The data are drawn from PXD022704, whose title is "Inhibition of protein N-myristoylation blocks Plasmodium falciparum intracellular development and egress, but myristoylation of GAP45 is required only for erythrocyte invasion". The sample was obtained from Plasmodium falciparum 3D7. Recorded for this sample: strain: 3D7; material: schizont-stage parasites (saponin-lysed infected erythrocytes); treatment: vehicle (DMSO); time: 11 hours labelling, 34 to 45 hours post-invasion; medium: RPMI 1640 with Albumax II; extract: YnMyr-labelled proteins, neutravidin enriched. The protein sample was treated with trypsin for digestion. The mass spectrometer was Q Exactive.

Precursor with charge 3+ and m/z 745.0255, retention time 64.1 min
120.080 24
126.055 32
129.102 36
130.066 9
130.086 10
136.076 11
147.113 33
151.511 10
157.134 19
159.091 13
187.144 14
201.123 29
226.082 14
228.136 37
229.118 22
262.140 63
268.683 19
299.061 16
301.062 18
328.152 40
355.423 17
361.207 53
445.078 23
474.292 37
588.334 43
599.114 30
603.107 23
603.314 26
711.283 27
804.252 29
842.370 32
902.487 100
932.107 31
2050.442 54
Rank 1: PTEMNSSLLDNESNLNLVDK
Confidence in the match: 90%
Monoisotopic mass: 2232.0580 Da
Share of listed intensity explained: 54%
From protein: Cation diffusion facilitator family protein, putative (PF3D7_0715900, Q8IBU1)
Location: 2-21
Measured neutral mass: 2232.055 Da
Assigned peaks:
y8: 902.487
y2: 262.140
y3: 361.207
y5: 588.334
b3: 328.152
y4: 474.292
int. NL: 228.136
y1-18: 129.102
y1: 147.113
b8-18: 842.370
int. SL: 201.123
int. LD: 229.118
y1-17: 130.086